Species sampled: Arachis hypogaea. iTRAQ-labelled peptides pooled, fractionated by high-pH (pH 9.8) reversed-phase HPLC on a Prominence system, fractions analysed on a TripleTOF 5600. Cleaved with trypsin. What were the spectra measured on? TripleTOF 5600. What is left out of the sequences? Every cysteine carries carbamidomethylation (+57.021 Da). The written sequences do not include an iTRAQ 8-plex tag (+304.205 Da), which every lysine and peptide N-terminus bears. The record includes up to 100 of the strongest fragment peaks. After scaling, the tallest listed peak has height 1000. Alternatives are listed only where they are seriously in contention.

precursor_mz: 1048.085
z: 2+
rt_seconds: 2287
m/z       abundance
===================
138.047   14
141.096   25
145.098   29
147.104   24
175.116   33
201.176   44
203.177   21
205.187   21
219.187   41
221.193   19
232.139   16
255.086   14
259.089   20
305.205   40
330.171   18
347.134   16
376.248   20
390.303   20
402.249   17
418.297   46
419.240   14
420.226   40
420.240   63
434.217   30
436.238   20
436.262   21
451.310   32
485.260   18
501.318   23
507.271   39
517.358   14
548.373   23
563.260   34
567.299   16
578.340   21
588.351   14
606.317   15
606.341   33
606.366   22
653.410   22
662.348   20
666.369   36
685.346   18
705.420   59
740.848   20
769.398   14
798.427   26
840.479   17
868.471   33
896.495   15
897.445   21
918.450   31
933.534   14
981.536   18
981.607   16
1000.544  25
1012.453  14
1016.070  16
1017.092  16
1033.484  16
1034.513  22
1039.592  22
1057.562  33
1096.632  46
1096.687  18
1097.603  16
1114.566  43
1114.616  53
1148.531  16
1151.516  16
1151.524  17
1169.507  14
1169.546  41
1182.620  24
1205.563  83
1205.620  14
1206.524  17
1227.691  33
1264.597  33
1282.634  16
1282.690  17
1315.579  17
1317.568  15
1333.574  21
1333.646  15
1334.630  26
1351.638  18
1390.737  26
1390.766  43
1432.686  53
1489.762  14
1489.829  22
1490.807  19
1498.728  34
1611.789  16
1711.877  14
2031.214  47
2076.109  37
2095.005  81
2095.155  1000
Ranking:
- DSVVYLGGPSWEVGLGR (0.90)
Intensity explained: 14% | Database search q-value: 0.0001 | Residues the ladder does not order: G8-E12, G14-L15
What each peak is: 175.12 y1 | 232.14 y2 | 402.25 y4 | 420.24 b1 | 501.32 y5 | 507.27 b2 | 578.34 a3 | 606.34 b3 | 705.42 b4 | 798.43 y7-H2O | 840.48 a5 | 868.47 b5 | 1057.56 y10 | 1114.57 y11 | 1390.74 y13 | 1489.76 y14